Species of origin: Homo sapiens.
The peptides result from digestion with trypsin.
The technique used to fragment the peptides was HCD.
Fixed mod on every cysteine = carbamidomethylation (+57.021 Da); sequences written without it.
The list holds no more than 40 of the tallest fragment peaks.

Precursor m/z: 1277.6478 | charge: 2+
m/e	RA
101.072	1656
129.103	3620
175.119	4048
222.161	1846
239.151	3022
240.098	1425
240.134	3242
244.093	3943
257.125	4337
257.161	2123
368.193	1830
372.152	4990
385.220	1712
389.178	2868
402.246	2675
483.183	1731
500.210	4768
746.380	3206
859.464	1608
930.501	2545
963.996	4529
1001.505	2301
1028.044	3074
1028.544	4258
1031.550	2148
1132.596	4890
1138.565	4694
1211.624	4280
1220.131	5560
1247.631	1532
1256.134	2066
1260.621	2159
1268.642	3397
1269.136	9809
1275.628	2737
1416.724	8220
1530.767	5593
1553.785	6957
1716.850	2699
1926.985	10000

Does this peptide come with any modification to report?
Modifications to report: none.

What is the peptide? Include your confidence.
#1 DQQQKPLYHHFTTAINTENIR (near certain)

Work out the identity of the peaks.
101.072: imm Q | 175.119: y1 | 244.093: b2 | 257.125: int. QQ | 257.161: int. QK | 372.152: b3 | 385.220: y3-NH3 | 402.246: y3 | 483.183: b4-NH3 | 500.210: b4 | 746.380: y6 | 859.464: y7 | 930.501: y8 | 963.996: y16^2 | 1001.505: b8 | 1028.044: y17^2 | 1028.544: y17^2 13C | 1031.550: y9 | 1132.596: y10 | 1138.565: b9 | 1211.624: y20-NH3^2 | 1220.131: y20^2 | 1247.631: a10 | 1268.642: precursor-H2O^2 | 1269.136: precursor-NH3^2 | 1275.628: b10 | 1416.724: y12 | 1553.785: y13 | 1716.850: y14 | 1926.985: y16